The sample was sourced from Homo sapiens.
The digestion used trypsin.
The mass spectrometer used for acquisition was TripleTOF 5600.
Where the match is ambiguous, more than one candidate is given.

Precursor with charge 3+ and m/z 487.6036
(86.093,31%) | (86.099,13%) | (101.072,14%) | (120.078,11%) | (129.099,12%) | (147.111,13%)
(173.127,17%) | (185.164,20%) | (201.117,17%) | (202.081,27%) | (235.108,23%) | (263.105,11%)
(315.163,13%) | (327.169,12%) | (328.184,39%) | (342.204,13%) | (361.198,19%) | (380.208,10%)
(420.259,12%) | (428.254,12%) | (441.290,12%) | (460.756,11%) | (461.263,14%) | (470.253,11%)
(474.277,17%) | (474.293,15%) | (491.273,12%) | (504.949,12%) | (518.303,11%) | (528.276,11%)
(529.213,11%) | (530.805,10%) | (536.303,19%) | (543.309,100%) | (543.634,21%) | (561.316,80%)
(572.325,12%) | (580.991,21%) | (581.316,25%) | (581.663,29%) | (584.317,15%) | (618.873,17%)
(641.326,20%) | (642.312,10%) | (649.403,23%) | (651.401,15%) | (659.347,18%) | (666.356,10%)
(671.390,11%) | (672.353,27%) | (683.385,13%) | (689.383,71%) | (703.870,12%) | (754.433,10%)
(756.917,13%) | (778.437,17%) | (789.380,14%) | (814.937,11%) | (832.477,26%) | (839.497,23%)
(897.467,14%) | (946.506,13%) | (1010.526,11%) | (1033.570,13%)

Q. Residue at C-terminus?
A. R = arginine.

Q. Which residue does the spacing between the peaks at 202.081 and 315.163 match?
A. The match is leucine or isoleucine (L/I): gap 113.082, residue mass 113.084.

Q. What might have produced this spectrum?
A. SNLLSGSLQSLWR (very high, 99%)

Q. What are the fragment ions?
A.
86.099,imm(L/I)
101.072,imm(Q)
202.081,b2
315.163,b3
361.198,y2
428.254,b4
474.277,y3
543.309,y4-H2O
561.316,y4
641.326,b7-H2O
642.312,b7-NH3
659.347,b7
672.353,y5-NH3
689.383,y5
946.506,y8